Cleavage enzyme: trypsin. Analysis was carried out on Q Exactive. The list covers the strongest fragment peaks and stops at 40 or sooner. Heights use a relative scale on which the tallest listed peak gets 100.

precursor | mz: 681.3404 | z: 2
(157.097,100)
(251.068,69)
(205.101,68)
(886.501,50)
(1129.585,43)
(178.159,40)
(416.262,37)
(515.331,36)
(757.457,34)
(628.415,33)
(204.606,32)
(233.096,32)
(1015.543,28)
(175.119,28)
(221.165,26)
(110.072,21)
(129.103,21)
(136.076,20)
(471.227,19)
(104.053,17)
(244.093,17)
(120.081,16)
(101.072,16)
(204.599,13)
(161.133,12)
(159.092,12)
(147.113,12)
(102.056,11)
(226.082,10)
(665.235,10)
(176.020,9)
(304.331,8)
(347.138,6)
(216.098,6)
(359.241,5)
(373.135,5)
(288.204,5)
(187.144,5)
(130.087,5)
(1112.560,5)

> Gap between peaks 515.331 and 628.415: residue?
It works out to 113.084, which fits leucine or isoleucine (L/I) (residue mass 113.084).

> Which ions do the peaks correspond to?
175.119 -> y1+, 288.204 -> y2+, 359.241 -> y3+, 416.262 -> y4+, 515.331 -> y5+, 628.415 -> y6+, 757.457 -> y7+, 886.501 -> y8+, 1015.543 -> y9+, 1129.585 -> y10+, 233.096 -> b2+, 347.138 -> b3+, 1112.560 -> y10-NH3+, 205.101 -> a2+, 129.103 -> int VG-CO, 157.097 -> int VG, 216.098 -> int NE-CO, 226.082 -> int NE-H2O, 244.093 -> int NE, 373.135 -> int NEE, 102.056 -> imm. E, 104.053 -> imm. M

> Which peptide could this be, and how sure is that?
TMNEEELVGAIR
Match probability: 0.99

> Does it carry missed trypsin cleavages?
Count: 0.